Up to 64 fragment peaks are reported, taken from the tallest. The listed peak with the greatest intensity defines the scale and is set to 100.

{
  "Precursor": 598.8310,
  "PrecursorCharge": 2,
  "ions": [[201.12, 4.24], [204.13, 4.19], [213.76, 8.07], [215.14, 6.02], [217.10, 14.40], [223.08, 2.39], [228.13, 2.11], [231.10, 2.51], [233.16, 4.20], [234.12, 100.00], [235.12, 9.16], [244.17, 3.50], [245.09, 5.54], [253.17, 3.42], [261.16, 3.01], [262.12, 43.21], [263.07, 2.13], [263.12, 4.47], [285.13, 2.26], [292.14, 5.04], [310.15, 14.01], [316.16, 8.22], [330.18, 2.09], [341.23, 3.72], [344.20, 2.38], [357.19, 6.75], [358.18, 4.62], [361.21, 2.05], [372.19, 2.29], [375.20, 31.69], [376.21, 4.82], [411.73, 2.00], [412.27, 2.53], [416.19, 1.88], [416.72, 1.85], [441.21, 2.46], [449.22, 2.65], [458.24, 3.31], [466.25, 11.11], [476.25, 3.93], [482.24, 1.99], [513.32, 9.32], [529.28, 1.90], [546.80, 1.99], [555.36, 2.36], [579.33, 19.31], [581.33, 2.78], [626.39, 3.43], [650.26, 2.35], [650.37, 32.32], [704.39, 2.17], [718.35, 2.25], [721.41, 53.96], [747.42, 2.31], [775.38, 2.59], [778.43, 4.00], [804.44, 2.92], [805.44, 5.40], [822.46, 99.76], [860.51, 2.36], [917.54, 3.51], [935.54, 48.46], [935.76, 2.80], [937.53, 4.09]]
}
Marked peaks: 310.15 y3 +PHG, 466.25 y4 +R, 579.33 y5 +I, 650.37 y6 +A, 721.41 y7 +A, 361.21 y7^2+, 822.46 y8 +T, 411.73 y8^2+, 935.54 y9 +L, 262.12 b2 +NF, 375.20 b3 +L, 476.25 b4 +T, 292.14 y3-H2O, 449.22 y4-NH3, 704.39 y7-NH3, 804.44 y8-H2O, 805.44 y8-NH3, 917.54 y9-H2O, 245.09 b2-NH3, 357.19 b3-H2O, 358.18 b3-NH3, 458.24 b4-H2O, 529.28 b5-H2O, 234.12 a2, 215.14 internal LT, 235.12 internal PH, 261.16 internal FL, 341.23 internal AIR
Matches:
1. NFLTAAIRPHG (confidence 99%)
Mods: none
Formula: C54H85N17O14
Theoretical neutral mass: 1195.6462 Da
Matched intensity: 80%
Cleavages seen: 7 of 10
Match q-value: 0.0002
Source protein: Sterol-4-alpha-carboxylate 3-dehydrogenase, decarboxylating (Nsdhl, Q5PPL3)
Position in protein: 181-191
Taxon: Rattus norvegicus
Precursor neutral mass: 1195.647 Da
Termini: one end was not made by the enzyme
Residues whose order the peaks leave open: N1-F2, P9-G11

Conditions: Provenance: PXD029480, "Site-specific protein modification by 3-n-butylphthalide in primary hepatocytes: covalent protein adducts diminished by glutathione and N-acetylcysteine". The sample was taken from Rattus norvegicus. For digestion, trypsin was used. MS instrument: Q Exactive HF-X.